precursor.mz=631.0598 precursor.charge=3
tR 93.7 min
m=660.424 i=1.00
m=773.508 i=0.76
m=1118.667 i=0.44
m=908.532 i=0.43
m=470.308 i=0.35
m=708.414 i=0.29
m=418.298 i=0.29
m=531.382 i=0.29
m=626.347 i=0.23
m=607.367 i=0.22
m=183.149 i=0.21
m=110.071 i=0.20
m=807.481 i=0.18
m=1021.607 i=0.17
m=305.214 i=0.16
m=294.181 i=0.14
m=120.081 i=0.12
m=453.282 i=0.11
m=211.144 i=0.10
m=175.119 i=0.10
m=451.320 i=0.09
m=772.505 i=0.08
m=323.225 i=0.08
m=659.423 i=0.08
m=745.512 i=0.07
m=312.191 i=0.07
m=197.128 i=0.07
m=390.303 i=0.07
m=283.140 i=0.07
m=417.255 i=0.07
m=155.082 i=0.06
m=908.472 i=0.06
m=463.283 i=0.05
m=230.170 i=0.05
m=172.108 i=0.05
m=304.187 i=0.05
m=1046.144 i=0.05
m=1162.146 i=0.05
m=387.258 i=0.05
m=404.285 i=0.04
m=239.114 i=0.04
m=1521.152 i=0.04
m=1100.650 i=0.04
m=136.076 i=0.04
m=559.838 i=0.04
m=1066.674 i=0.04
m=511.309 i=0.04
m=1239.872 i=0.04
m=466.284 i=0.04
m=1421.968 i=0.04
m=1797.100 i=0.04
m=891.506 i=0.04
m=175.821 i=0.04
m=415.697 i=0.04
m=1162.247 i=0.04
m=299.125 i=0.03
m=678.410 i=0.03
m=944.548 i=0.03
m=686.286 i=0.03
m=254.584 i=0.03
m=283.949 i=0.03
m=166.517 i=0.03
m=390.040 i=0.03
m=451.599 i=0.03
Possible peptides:
1. [TMTpro]-LLEIPLTVTHPVVR	0.99
Theoretical neutral mass: 1890.1627 Da
Precursor mass error: -2.7 ppm
Intensity explained: 76%
Bonds covered: 11 of 13
Taxon: Homo sapiens
Fragment assignments:
175.119  y1
470.308  y4
607.367  y5
304.187  y5^2+
708.414  y6
807.481  y7
908.532  y8
1021.607  y9
511.309  y9^2+
1118.667  y10
559.838  y10^2+
418.298  b1
531.382  b2
660.424  b3
773.508  b4
453.282  y4-NH3
891.506  y8-NH3
1100.650  y10-H2O
1066.674  b7-H2O
390.303  a1
745.512  a4
183.149  IP-CO internal
197.128  PV internal
211.144  IP internal
239.114  TH internal
294.181  PLT-H2O internal
312.191  PLT internal
110.071  Imm-H
305.214  cleaved tag

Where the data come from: The biological material was derived from Homo sapiens. The digesting enzyme was trypsin. Instrument: Orbitrap Exploris 480; fragmentation: HCD.